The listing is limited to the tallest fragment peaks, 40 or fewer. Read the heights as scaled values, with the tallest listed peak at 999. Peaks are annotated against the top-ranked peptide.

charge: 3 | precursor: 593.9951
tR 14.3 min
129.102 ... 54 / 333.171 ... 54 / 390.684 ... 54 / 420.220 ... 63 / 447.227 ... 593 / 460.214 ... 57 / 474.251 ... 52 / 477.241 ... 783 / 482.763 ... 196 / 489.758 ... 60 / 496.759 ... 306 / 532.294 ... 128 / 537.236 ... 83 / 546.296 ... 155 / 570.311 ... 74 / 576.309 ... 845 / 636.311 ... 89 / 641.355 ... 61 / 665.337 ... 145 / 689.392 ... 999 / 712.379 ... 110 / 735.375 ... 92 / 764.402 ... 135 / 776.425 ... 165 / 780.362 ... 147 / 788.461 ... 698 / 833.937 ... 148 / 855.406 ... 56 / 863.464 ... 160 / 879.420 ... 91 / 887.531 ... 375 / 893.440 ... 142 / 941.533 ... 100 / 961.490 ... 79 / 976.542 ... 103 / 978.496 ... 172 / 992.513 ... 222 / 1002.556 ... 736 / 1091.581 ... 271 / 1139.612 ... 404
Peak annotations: 420.22 (y4+), 477.24 (y5+), 576.31 (y6+), 689.39 (y7+), 788.46 (y8+), 887.53 (y9+), 1002.56 (y10+), 1139.61 (y11+), 570.31 (y11++), 712.38 (y14++), 776.43 (y15++), 833.94 (y16++), 641.36 (b6+), 893.44 (b8+), 447.23 (b8++), 992.51 (b9+), 496.76 (b9++), 1091.58 (b10+), 546.30 (b10++), 460.21 (y5-NH3+)
Rank 1: LDKGQVHDVVLVGGSTR (confident, 99%)
Formula: C76H130N24O25 | Error: -0.2 ppm | Share of listed intensity explained: 78% | Bond coverage: 11 of 16 | Measured neutral mass: 1778.963 Da | Residues whose order the peaks leave open: G4-V6, G14-R17

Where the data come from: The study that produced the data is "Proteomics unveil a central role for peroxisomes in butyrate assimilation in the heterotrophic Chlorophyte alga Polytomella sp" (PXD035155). Derived from Polytomella sp. SAG 198.80. Recorded for this sample: strain: SAG 198.80; material: cells; medium: HAP medium with acetate (1 gC/L); time: exponential growth phase. Digestion enzyme: trypsin. For these measurements the instrument was Q Exactive HF.